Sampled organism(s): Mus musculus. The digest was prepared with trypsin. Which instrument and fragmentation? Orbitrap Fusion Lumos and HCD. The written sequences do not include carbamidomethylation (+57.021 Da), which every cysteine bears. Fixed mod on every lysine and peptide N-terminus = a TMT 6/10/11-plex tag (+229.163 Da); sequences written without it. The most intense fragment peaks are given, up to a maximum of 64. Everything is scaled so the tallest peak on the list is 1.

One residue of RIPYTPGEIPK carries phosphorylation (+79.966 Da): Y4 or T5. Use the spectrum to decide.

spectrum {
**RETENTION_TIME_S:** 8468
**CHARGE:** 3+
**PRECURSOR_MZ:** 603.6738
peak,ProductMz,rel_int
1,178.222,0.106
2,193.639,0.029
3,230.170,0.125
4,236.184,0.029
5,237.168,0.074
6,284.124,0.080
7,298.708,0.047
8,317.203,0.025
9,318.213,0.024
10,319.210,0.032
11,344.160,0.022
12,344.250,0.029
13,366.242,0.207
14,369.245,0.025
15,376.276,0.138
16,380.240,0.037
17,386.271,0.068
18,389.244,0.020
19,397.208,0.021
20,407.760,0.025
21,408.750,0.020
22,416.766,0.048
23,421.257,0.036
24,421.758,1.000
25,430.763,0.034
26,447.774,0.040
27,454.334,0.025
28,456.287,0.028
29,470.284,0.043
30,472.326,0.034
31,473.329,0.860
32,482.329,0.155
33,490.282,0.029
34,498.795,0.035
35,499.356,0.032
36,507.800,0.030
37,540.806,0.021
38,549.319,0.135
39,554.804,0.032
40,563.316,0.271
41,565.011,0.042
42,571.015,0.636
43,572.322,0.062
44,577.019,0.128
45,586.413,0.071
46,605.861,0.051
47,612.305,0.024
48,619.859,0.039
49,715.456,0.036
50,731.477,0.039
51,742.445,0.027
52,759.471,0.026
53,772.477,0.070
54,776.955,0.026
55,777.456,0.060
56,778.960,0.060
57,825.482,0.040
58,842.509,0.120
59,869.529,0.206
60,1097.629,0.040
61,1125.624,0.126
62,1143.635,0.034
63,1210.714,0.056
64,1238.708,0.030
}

RIPYT[Phospho]PGEIPK, with T5 as the site. Ion evidence (b4++ at 380.240 and b4 at 759.471) fits T5, not Y4.

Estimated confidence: firm
Peak annotations:
193.639  b1++
230.170  intact tag
237.168  y2++
284.124  int(PGE)
298.708  b3++
376.276  y1
380.240  b4++
386.271  b1
397.208  int(PGEI)
421.758  b5-H3PO4++
470.284  b6-H3PO4++
473.329  y2
482.329  b2-NH3
498.795  b7-H3PO4++
499.356  b2
563.316  b8-H3PO4++
571.015  parent-H3PO4+++
586.413  y3
612.305  b8++
619.859  b9-H3PO4++
715.456  y4
731.477  a4
742.445  b4-NH3
759.471  b4
772.477  y5
842.509  b5-H3PO4
869.529  y6
1125.624  b8-H3PO4
1238.708  b9-H3PO4